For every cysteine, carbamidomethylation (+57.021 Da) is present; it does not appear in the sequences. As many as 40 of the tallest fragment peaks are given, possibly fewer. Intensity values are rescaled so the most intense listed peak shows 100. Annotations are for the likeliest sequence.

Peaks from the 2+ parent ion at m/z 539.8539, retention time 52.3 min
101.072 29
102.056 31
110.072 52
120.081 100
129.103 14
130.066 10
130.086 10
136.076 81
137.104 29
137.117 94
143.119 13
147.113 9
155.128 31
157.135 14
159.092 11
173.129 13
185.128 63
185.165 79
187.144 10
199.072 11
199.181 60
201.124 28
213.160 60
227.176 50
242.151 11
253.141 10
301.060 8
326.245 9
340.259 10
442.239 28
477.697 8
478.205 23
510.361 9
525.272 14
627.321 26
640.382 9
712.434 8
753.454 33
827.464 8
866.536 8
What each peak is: 155.13 y1 +K(+8); 442.24 y4 +SAE; 640.38 y6 +VV; 753.45 y7 +L; 866.54 y8 +I; 213.16 b2 +VL; 326.25 b3 +I; 137.12 y1-H2O; 185.17 a2; 340.26 int. LIL; 102.06 imm E
Putative peptide: VLILVVSAEK(+8), 0.99
Mods: a heavy SILAC label on K10; Molecular formula: C44[13C]6H91N9[15N]2O14; Monoisotopic mass: 1077.6889 Da; Share of listed intensity explained: 35%; Source protein: Diphosphomevalonate decarboxylase (MVD, P53602); Protein positions: 197-206; Measured neutral mass: 1077.693 Da; Order not shown by the fragments: V1-L2, S7-E9

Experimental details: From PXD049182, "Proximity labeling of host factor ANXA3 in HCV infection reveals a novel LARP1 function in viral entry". Sample conditions: organism: Homo sapiens; hepatitis C virus; strain: Huh7.5; material: cell lysate streptavidin pull-down; extract: biotinylated proteins, streptavidin enrichment, in-gel trypsin digest. Digestion was done with trypsin. Run on Q Exactive, fragmented with HCD.